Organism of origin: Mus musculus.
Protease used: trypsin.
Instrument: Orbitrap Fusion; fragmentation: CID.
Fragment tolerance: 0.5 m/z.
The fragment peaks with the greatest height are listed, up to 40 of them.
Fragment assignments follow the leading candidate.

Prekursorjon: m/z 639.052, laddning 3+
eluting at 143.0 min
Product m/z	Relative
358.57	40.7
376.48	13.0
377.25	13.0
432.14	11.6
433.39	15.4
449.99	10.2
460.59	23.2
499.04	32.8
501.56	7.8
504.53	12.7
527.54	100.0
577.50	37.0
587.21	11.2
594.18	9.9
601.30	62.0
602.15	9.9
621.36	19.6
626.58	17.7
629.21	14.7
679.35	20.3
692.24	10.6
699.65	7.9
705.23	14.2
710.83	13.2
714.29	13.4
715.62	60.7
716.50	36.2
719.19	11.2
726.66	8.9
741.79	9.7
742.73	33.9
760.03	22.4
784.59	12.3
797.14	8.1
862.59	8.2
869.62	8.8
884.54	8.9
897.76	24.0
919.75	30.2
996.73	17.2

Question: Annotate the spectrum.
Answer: 376.48: y1 +K(+229.16) | 433.39: y2 +G | 504.53: y3 +A | 715.62: y5 +PN | 862.59: y6 +F | 432.14: y6++ | 919.75: y7 +G | 460.59: y7++ | 784.59: b6 | 897.76: b7 +L | 996.73: b8 +V | 499.04: b8++ | 527.54: b9++ +G | 601.30: b10++ +F | 699.65: a5 | 358.57: y5++ or y1-H2O | 716.50: y5 M+1

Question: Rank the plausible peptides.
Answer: (+229.16)-VIADVGLVGFPNAGK(+229.16)
How sure: 99%

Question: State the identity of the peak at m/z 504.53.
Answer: m/z 504.53 represents y3, namely the last 3 residues (AGK), charge 1+.

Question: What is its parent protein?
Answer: GTP-binding protein 10 (Gtpbp10, Q8K013), residues 147 to 161.

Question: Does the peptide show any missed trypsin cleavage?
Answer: No missed cleavages.